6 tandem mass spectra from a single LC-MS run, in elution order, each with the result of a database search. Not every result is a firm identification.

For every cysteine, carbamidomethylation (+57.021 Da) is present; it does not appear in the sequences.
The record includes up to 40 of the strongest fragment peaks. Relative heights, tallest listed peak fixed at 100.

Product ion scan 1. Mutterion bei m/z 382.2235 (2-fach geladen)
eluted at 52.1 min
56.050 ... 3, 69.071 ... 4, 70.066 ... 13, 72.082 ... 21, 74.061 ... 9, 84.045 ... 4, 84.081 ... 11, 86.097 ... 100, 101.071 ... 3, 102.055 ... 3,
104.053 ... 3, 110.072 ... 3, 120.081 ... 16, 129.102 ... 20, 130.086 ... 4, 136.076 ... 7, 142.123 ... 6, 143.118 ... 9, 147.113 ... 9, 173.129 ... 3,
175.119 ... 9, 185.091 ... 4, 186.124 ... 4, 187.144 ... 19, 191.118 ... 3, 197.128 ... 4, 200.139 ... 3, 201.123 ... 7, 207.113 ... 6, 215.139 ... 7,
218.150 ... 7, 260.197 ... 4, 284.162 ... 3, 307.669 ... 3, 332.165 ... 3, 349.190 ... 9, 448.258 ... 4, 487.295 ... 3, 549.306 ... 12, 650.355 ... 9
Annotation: -
Peptide: none found

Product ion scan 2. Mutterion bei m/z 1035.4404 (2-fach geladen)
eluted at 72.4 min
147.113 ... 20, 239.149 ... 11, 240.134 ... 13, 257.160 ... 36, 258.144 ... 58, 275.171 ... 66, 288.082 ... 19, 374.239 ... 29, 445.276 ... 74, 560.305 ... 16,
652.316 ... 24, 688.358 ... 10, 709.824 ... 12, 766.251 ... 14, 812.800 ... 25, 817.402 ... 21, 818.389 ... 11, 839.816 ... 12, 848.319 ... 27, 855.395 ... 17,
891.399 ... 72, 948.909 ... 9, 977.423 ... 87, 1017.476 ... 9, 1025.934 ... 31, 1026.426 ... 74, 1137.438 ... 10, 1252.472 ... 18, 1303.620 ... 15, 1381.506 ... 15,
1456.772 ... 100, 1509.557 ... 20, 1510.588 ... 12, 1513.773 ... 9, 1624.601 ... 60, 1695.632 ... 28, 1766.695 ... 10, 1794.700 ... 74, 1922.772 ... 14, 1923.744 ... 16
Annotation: -
Peptide: unassigned
Some peaks fit a peptide that may have been co-isolated: DGDFSEDQSRDEQDAVQK (2+), giving y1 147.113, y2 275.171, b3 288.082, y3 374.239, y4 445.276, y5 560.305, y6 688.358, b7 766.251, y7 817.402, b10 1137.438, b11 1252.472, y11 1303.620, b12 1381.506, b14 1624.601, b15 1695.632, b16 1794.700, b17 1922.772

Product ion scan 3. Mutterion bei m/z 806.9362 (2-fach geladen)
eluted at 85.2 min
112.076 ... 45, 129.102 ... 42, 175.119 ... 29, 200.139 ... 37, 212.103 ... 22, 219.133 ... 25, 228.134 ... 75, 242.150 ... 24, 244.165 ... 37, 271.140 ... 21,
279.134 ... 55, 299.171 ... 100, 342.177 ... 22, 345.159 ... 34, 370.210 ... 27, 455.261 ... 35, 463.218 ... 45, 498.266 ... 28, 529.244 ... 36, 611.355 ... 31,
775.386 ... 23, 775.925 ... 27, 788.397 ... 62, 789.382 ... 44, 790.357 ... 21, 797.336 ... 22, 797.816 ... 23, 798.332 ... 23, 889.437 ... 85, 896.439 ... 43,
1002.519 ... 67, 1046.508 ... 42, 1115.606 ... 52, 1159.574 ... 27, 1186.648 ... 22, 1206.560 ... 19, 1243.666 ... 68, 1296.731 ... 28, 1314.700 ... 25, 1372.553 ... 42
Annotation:
| m/z | ion |
|---|---|
| 299.171 | b3 |
| 228.134 | b2 |
| 1243.666 | y12 |
| 1115.606 | y10 |
| 200.139 | a2 |
| 175.119 | y1 |
| 498.266 | b6 |
| 370.210 | b4 |
| 1314.700 | y13 |
| 1186.648 | y11 |
| 271.140 | int(QAA) |
Peptide: VQAAGAGADLISLRDR
Posterior probability: 50%

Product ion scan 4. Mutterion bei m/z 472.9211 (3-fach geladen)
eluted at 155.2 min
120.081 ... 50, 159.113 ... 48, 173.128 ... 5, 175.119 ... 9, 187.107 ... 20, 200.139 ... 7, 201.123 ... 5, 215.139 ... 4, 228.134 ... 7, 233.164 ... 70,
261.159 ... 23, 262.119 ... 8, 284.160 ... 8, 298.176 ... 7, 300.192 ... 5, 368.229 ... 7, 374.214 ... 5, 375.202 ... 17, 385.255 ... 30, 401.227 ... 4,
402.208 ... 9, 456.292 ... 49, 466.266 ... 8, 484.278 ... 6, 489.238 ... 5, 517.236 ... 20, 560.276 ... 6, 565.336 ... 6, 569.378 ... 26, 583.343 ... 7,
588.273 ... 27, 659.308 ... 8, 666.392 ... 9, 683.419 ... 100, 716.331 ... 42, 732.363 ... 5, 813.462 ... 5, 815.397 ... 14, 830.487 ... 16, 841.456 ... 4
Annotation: -
Peptide: not identified
Some peaks fit a peptide that may have been co-isolated: LFNLAPLR (2+), giving y1 175.119, b2 261.159, b3 375.202, y3 385.255, y4 456.292, y5 569.378, y6 683.419, y7 830.487

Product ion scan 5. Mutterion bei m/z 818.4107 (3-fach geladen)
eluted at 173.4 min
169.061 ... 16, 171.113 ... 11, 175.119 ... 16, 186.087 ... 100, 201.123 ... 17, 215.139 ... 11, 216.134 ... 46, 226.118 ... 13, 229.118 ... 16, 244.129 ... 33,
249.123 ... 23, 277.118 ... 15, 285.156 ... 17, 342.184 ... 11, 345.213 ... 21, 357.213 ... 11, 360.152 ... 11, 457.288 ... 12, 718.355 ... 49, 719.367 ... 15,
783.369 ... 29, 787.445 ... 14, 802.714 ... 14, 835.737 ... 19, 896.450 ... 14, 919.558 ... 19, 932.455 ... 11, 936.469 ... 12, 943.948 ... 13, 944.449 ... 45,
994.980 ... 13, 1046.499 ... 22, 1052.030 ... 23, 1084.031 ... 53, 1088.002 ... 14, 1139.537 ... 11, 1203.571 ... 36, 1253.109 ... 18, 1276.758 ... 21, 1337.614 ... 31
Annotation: -
Peptide: unknown

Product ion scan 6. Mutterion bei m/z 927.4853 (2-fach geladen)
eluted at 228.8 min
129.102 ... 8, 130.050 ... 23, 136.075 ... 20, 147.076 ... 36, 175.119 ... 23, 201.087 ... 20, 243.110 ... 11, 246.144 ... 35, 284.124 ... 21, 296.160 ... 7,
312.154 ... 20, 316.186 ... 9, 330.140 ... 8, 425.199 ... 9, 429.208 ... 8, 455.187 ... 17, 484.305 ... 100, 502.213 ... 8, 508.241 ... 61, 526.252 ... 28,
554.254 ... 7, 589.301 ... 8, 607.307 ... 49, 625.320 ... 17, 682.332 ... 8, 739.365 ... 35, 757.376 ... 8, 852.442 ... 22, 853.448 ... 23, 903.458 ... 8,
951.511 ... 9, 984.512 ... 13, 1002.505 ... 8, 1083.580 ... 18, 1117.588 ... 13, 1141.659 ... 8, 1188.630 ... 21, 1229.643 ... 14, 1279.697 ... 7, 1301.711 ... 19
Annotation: -
Peptide: unidentified

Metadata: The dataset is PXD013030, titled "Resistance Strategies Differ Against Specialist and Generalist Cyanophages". The proteins had been digested by trypsin. The measurements used Q Exactive as the mass spectrometer and HCD for fragmentation.